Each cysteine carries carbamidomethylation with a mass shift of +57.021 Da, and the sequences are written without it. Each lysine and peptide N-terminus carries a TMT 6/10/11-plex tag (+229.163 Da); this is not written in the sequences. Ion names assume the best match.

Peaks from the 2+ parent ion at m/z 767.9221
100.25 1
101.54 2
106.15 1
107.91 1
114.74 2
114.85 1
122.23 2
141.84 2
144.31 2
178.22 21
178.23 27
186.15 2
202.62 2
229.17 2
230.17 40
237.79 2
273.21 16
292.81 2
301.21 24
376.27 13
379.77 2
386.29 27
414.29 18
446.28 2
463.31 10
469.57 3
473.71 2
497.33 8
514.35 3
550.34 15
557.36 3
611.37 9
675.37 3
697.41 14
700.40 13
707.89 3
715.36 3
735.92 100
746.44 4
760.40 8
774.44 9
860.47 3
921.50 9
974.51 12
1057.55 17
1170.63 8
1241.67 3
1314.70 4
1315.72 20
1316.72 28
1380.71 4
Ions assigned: {"230.17": "intact tag", "273.21": "a1", "301.21": "b1", "376.27": "y1", "386.29": "a2", "414.29": "b2", "446.28": "y2-NH3", "463.31": "y2", "497.33": "b3-CH4SO", "550.34": "y3", "611.37": "b4-CH4SO", "675.37": "b4", "697.41": "y4", "735.92": "prec-CH4SO²⁺", "774.44": "b5-CH4SO", "860.47": "y5", "921.50": "b6-CH4SO", "974.51": "y6", "1057.55": "y7-CH4SO", "1170.63": "y8-CH4SO"}
Peptide: AIM[+15.9949]NYFSSK [almost certain]
Modifications: oxidation on M3 | Chemical formula: C64[13C]8H113N13[15N]2O19S | Calculated mass: 1533.8267 Da | Precursor mass error: +1.9 ppm | Cleavages seen: 8 of 8 | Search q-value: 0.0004 | Source protein: Glutathione S-transferase A6 (Gsta6, Q6AXY0) | Position in protein: 70-78 | Species: Rattus norvegicus | Measured neutral mass: 1533.830 Da

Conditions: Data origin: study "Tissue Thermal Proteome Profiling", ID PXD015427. Organism(s): Rattus norvegicus. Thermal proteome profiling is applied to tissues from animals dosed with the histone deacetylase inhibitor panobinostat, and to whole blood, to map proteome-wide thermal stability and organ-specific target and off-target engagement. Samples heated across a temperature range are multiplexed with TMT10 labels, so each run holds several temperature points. The protein sample was treated with trypsin for digestion. Data were collected with HCD fragmentation on Q Exactive.